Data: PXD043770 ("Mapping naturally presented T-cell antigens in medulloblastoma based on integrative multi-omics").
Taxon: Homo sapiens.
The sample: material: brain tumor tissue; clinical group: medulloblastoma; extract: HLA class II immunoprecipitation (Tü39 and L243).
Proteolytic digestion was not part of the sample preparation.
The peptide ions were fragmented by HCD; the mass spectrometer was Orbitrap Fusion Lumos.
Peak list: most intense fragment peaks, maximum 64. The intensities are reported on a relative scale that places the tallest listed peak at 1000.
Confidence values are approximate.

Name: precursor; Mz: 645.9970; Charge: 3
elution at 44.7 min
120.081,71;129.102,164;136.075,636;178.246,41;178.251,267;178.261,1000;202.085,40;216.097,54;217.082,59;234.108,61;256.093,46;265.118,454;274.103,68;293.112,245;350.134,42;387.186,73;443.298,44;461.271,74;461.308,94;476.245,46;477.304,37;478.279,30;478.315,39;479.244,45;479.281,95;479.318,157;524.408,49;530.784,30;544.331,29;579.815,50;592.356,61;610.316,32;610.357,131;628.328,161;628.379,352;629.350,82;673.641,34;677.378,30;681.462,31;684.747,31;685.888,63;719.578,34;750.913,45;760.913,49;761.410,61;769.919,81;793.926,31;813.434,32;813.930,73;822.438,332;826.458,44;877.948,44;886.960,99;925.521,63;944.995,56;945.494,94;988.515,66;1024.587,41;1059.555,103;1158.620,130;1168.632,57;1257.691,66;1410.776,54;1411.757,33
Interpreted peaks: y2 +QS = 234.108, y4 +NK = 476.245, y9 = 988.515, y10 +A = 1059.555, y11 +V = 1158.620, y11++ = 579.815, y12 +V = 1257.691, y12++ = 629.350, y13++ +I = 685.888, y15++ +SE = 793.926, y16++ +G = 822.438, y17++ +E = 886.960, b2 +YE = 293.112, b3 +G = 350.134, y2-H2O = 216.097, y2-NH3 = 217.082, y13-NH3++ = 677.378, y16-H2O++ = 813.434, y16-NH3++ = 813.930, y17-H2O++ = 877.948, a2 = 265.118, int EGS-H2O = 256.093, int EGS = 274.103, int GSEI = 387.186, immonium Y = 136.075
Rank 1: YEGSEIVVAGRIADNKQS 99%
Chemical formula: C82H134N24O30 | Theoretical neutral mass: 1934.9698 Da | Matched intensity: 44% | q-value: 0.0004 | Protein's organism: Homo sapiens | Order not shown by the fragments: S4-E5, G10-D14, N15-K16, Q17-S18